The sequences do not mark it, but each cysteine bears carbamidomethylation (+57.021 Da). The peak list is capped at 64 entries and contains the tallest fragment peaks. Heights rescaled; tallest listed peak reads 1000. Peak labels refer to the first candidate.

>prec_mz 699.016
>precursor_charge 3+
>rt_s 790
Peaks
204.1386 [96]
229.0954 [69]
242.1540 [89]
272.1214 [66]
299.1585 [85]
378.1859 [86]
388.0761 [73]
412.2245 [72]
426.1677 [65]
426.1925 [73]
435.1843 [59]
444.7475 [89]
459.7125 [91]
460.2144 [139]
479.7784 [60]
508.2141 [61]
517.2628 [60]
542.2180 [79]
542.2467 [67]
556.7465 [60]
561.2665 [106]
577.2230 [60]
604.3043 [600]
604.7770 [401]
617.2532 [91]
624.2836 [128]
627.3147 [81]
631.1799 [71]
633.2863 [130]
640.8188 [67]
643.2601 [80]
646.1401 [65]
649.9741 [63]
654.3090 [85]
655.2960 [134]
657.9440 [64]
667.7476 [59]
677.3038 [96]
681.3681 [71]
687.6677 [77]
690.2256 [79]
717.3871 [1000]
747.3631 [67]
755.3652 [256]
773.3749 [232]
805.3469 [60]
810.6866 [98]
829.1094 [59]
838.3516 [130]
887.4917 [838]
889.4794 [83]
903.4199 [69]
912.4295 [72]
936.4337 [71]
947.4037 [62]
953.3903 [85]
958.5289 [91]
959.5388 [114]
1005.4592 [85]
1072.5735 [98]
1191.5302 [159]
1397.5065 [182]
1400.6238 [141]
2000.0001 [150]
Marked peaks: y7 at 717.3871 | y9 at 887.4917 | y6 at 604.3043 | b8-H2O at 755.3652 | b8 at 773.3749 | b12-NH3 at 1191.5302 | b7-NH3 at 655.2960 | y11 at 1072.5735 | y10 at 958.5289 | b10-H2O at 1005.4592 | b9 at 936.4337
Putative IDs:
1. IAANSNTTYSNAGLINNTAGK (0.90)
Modifications: none
Calculated mass: 2094.0342 Da
Share of listed intensity explained: 43%
From protein: Anaerobic ribonucleoside-triphosphate reductase (Amuc_0862, B2UQG0)
Organism: Akkermansia muciniphila
Order not fixed by the main ion series: I1-T8, G13-L14, N16-K21

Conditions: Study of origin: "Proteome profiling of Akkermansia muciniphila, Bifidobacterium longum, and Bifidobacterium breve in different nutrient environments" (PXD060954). Sample species: Akkermansia muciniphila ATCC BAA-835. Experimental condition: strain: ATCC BAA-835; treatment: monoculture; medium: BHI base medium; material: cell pellet; time: 24 h. Enzyme used for proteolysis: trypsin. The instrument used was timsTOF Pro.